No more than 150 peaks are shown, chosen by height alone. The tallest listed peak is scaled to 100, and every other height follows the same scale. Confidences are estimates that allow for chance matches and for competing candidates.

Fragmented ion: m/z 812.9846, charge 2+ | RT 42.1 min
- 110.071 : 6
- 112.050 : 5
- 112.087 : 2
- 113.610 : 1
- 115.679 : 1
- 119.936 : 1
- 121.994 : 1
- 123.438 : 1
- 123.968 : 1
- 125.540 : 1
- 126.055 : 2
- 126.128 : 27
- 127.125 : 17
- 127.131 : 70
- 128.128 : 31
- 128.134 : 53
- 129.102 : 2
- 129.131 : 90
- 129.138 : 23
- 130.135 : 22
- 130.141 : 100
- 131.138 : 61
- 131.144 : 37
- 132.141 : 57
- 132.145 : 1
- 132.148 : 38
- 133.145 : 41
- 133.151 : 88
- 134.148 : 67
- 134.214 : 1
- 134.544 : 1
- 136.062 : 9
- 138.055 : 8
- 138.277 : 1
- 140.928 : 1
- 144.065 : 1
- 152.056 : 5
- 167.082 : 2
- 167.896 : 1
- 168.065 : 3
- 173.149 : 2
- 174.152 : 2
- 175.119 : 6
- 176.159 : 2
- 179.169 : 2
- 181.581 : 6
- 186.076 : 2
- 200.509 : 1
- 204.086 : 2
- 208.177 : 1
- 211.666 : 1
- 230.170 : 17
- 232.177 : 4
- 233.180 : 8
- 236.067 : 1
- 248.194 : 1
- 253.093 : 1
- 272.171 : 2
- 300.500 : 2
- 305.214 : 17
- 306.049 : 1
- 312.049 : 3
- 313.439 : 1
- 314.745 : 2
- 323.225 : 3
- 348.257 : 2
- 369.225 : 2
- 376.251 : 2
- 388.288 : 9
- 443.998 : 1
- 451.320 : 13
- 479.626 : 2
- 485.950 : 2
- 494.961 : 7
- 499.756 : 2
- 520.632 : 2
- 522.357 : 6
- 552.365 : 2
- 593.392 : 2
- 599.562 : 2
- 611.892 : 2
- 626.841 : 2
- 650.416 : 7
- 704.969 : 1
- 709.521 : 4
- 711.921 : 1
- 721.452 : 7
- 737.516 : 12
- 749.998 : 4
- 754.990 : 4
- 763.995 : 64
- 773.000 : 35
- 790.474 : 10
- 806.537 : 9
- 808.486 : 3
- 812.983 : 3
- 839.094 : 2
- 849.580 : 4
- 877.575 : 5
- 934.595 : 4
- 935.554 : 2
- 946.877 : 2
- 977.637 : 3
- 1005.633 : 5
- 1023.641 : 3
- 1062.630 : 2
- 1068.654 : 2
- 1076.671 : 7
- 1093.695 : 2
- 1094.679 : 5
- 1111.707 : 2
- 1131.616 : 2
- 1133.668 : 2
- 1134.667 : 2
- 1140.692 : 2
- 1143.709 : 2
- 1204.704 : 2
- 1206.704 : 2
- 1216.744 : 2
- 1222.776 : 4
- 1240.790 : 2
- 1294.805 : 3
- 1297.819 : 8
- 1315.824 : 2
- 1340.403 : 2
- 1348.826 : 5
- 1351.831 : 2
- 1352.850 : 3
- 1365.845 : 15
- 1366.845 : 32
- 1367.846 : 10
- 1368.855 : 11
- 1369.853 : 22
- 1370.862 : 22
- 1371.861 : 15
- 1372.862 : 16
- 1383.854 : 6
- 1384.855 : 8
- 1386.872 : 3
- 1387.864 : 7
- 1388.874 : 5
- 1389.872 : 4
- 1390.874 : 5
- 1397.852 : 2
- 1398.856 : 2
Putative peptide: [+304.2071]-K[+304.2071]S[+79.9663]AGAAK[+304.2071] (very strong)
Molecular formula: C50[13C]21H125N12[15N]6O21P | Calculated mass: 1623.9531 Da | Error: +1.0 ppm | Explained intensity: 68% | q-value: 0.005 | Protein match: Histone H1.4 (H1-4, P10412) | Protein's organism: Homo sapiens | Neutral mass: 1623.955 Da | Stretches of unproven order: none
Annotated peaks:
reporter ion: 126.128
reporter ion: 127.125
reporter ion: 127.131
reporter ion: 128.128
reporter ion: 128.134
reporter ion: 129.131
reporter ion: 129.138
reporter ion: 130.135
reporter ion: 130.141
reporter ion: 131.138
reporter ion: 131.144
reporter ion: 132.141
reporter ion: 132.145
reporter ion: 132.148
reporter ion: 133.145
reporter ion: 133.151
reporter ion: 134.148
intact tag: 305.214
y1: 451.320
y2: 522.357
y3: 593.392
y4: 650.416
a1: 709.521
y5: 721.452
b1: 737.516
p-H3PO4++: 763.995
y6-H3PO4: 790.474
b2-H3PO4: 806.537
p++: 812.983
b3-H3PO4: 877.575
b4-H3PO4: 934.595
b5-H3PO4: 1005.633
b6-H3PO4: 1076.671

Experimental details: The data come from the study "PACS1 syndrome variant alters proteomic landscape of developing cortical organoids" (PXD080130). Species of origin: Homo sapiens. Organoids were sonicated and digested with trypsin on S-Traps, then labelled in five TMTpro 16-plexes with a pooled reference channel. Peptides were split for high-pH reverse-phase fractionation (8 fractions) and Fe-NTA phosphopeptide enrichment (5 fractions), then analysed on an Orbitrap Fusion Lumos. The sample: material: cortical organoids. Digestion was done with trypsin. Fragmentation: HCD; instrument: Orbitrap Fusion Lumos.